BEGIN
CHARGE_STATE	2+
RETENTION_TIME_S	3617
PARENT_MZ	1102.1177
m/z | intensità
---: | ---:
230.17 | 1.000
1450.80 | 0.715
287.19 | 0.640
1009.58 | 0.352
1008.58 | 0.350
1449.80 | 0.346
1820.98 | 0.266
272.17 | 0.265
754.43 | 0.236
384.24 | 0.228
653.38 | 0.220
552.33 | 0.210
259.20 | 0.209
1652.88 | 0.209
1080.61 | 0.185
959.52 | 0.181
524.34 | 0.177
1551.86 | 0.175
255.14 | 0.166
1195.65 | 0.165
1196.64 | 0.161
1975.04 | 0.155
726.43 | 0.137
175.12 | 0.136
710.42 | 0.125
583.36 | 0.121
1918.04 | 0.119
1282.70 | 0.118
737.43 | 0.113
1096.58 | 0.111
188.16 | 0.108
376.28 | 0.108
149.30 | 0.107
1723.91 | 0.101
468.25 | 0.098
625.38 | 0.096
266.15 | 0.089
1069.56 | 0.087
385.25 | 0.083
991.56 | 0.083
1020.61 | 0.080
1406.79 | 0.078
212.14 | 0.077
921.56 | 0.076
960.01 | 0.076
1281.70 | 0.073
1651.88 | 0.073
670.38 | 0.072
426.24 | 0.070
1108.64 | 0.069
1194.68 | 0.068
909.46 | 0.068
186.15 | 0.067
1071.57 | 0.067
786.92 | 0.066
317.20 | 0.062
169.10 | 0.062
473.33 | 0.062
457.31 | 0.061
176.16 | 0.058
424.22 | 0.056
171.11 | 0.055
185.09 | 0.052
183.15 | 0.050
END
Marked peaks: 230.17 is tag ion, 287.19 is b1, 1009.58 is y10 M+1, 1008.58 is y10, 1449.80 is y15, 272.17 is y2, 754.43 is b6, 384.24 is b2, 653.38 is b5, 552.33 is b4, 259.20 is a1, 524.34 is a4, 255.14 is y2-NH3, 1195.65 is b11, 726.43 is a6, 175.12 is y1, 583.36 is y5, 1096.58 is b10, 625.38 is a5, 266.15 is PPA internal, 385.25 is y3, 991.56 is y10-NH3, 1281.70 is y13, 1651.88 is y17, 670.38 is y6, 426.24 is PLGAS internal, 1194.68 is y12
Candidates, best first:
1. (+229.16)-GPPATTPASSVPLGASPTLPR (prob. 0.99)
Monoisotopic mass: 2202.2211 Da | Error: -0.1 ppm | Matched intensity: 57% | Protein's organism: Mus musculus | Measured neutral mass: 2202.221 Da | Order taken from the database: P3-A4, P7-A8, P12-A15, P17-T18

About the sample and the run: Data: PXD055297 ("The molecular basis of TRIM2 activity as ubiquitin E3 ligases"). The study covers Homo sapiens and Mus musculus. Recorded for this sample: method: TMT isobaric labelling, high pH reversed-phase fractionation, nanoLC-MS/MS DDA; fraction: fraction 11. Digestion: trypsin. Fragmentation | HCD.